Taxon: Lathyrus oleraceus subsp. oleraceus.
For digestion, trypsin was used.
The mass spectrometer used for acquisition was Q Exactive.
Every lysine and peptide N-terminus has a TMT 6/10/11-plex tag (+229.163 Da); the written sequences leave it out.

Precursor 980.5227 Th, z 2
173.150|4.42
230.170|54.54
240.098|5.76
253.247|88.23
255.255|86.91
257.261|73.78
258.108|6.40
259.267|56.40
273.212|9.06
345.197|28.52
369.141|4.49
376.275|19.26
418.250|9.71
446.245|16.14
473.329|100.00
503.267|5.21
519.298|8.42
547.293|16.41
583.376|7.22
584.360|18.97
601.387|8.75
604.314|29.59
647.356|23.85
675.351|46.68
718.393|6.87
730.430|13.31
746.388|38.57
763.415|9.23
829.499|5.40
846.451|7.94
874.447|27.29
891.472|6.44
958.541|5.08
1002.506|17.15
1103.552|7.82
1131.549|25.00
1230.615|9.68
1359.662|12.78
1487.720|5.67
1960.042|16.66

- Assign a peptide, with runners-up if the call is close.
  - DTTGAAQQEVEQPK: almost certain, 99%

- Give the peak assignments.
  376.275 y1
473.329 y2
601.387 y3
730.430 y4
829.499 y5
958.541 y6
345.197 b1
446.245 b2
547.293 b3
604.314 b4
675.351 b5
746.388 b6
874.447 b7
1002.506 b8
1131.549 b9
1230.615 b10
1359.662 b11
1487.720 b12
583.376 y3-H2O
584.360 y3-NH3
418.250 a2
519.298 a3
647.356 a5
718.393 a6
846.451 a7
1103.552 a9
1960.042 prec
240.098 internal QE-H2O
258.108 internal QE
230.170 tag ion

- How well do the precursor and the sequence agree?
  The m/z calculates to 980.5230, so the error is -0.3 ppm.

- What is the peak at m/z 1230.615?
  The ion b10 gives the peak at m/z 1230.615; it corresponds to the first 10 residues (DTTGAAQQEV), charge 1+.

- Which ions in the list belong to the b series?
  b1, b2, b3, b4, b5, b6, b7, b8, b9, b10, b11 and b12.

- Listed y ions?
  y1, y2, y3, y4, y5 and y6.